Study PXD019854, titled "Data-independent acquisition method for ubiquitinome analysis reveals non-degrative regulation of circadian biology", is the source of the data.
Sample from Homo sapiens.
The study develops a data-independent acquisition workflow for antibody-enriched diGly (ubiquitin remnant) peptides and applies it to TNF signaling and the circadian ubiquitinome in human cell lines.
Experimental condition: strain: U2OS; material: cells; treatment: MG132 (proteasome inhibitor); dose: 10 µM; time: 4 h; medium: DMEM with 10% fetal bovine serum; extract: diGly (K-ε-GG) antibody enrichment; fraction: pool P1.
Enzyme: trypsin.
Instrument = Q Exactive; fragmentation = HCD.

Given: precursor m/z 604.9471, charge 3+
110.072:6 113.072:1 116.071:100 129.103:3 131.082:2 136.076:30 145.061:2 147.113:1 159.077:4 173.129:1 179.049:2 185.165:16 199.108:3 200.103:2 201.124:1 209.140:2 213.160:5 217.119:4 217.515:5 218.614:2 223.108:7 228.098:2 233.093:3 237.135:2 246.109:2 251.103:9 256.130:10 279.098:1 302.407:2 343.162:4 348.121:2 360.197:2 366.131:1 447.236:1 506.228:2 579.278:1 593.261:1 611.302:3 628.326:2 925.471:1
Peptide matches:
  LVM[+15.9949]HNK[+114.0429]ADYSYSGTP: 90%
Mods: oxidation on M3 and a diglycine remnant of ubiquitin on K6
Formula: C78H117N21O27S
Theoretical neutral mass: 1811.8148 Da
Precursor error: +2.5 ppm
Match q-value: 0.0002
Protein: Protein unc-119 homolog A (UNC119, Q13432)
Position in protein: 226-240
Neutral mass: 1811.819 Da
Order not shown by the fragments: L1-V2, H4-N5, K6-G13
Peaks accounted for: y1 +P at 116.071, y2 +T at 217.119, b2 +LV at 213.160, b3 +M[+15.9949] at 360.197, b5 +HN at 611.302, y2-H2O at 199.108, y3-H2O at 256.130, y4-H2O at 343.162, y5-H2O at 506.228, y6-H2O at 593.261, a2 at 185.165, int. GT-CO at 131.082, int. SG at 145.061, int. GT at 159.077, int. YS-CO at 223.108, int. SGT-H2O at 228.098, int. YS-H2O at 233.093, int. SGT at 246.109, int. YS at 251.103, int. DY at 279.098, int. DYS-H2O at 348.121, int. DYS at 366.131, imm. H at 110.072, imm. Y at 136.076